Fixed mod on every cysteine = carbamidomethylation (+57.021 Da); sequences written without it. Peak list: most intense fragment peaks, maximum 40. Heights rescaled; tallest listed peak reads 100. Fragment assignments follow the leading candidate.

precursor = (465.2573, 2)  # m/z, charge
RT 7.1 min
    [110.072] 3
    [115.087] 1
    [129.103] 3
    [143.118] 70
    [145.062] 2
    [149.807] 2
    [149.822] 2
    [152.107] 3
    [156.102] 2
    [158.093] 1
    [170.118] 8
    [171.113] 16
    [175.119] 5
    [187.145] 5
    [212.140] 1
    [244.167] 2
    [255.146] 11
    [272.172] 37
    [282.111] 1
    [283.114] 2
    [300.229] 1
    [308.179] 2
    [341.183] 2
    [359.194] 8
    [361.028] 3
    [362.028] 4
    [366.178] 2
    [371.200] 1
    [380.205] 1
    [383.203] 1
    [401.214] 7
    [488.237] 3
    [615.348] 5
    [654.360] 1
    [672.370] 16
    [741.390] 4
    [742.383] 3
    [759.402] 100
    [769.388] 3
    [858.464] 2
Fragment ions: 175.119 = y1 +R | 272.172 = y2 +P | 401.214 = y3 +E | 615.348 = y4 +K[+86.0368] | 308.179 = y4^2 | 672.370 = y5 +G | 759.402 = y6 +S | 380.205 = y6^2 | 858.464 = y7 +V | 171.113 = b2 +AV | 158.093 = y1-NH3 | 255.146 = y2-NH3 | 383.203 = y3-H2O | 654.360 = y5-H2O | 741.390 = y6-H2O | 371.200 = y6-H2O^2 | 143.118 = a2 | 145.062 = int SG | 341.183 = int SGK[+86.0368]-H2O | 359.194 = int SGK[+86.0368] | 488.237 = int SGK[+86.0368]E
Best candidate: AVSGK[+86.0368]EPR (90%)
Mods: hydroxyisobutyrylation on K5
Molecular formula: C39H68N12O14
Calculated mass: 928.4978 Da
Error: +2.4 ppm
Explained intensity: 85%
Backbone bonds with an ion: 7 of 7
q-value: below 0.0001
Taxon: Mus musculus
Neutral mass: 928.500 Da
Order not shown by the fragments: none

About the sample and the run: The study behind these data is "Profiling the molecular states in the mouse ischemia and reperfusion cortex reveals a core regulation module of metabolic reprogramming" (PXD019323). Sample: Mus musculus. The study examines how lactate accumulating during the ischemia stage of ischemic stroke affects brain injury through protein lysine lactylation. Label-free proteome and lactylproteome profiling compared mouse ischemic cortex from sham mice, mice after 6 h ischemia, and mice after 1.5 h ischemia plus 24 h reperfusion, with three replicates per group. The proteins had been digested by trypsin. Instrument: Q Exactive Plus; fragmentation: HCD.